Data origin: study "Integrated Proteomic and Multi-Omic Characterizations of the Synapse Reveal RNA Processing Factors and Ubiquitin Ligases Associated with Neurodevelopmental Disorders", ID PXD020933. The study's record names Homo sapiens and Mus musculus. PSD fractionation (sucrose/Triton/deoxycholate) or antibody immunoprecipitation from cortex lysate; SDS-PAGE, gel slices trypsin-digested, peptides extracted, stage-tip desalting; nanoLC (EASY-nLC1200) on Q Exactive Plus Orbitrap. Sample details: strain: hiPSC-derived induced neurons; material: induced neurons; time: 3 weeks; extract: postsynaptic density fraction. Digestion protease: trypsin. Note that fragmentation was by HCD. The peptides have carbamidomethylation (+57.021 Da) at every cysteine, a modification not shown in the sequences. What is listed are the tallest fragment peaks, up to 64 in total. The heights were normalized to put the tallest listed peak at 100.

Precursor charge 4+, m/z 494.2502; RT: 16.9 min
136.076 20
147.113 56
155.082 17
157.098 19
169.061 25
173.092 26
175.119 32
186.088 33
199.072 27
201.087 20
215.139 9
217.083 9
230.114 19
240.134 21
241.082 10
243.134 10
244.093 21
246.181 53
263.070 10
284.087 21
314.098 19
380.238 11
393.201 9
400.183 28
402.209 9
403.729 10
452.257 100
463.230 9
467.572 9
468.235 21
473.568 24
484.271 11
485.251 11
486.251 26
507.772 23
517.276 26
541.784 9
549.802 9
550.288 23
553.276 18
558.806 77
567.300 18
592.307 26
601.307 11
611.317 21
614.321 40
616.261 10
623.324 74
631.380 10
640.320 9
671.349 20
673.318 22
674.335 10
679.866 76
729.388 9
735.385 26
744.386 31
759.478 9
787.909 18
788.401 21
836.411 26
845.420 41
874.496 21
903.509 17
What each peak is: 147.113: y1 +K | 246.181: y2 +V | 631.380: y5 +KQE | 759.478: y6 +K | 380.238: y6 2+ | 874.496: y7 +D | 558.806: y9 2+ +NQ | 623.324: y10 2+ +E | 679.866: y11 2+ +L | 744.386: y12 2+ +E | 787.909: y13 2+ +S | 845.420: y14 2+ +D | 157.098: b2 +VG | 400.183: b4 +QD | 616.261: b6 +SE | 486.251: y4-NH3 | 549.802: y9-H2O 2+ | 550.288: y9-NH3 2+ | 614.321: y10-H2O 2+ | 671.349: y11-NH3 2+ | 735.385: y12-H2O 2+ | 836.411: y14-H2O 2+ | 186.088: internal GQ | 199.072: internal SE-H2O | 215.139: internal EL-CO | 217.083: internal SE | 243.134: internal EL | 244.093: internal QD
First choice: VGQDSELENQDKKQEVK
Conf.: 0.99
Chemical formula: C81H136N24O33; Explained intensity: 54%; Cleavages seen: 12 of 16; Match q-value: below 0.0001; From protein: Cytoplasmic dynein 1 intermediate chain 1 (DYNC1I1, O14576); Residues: 193-209; Protein's organism: Homo sapiens; Neutral mass: 1972.972 Da; Residues whose order the peaks leave open: V1-G2, N9-Q10, K13-E15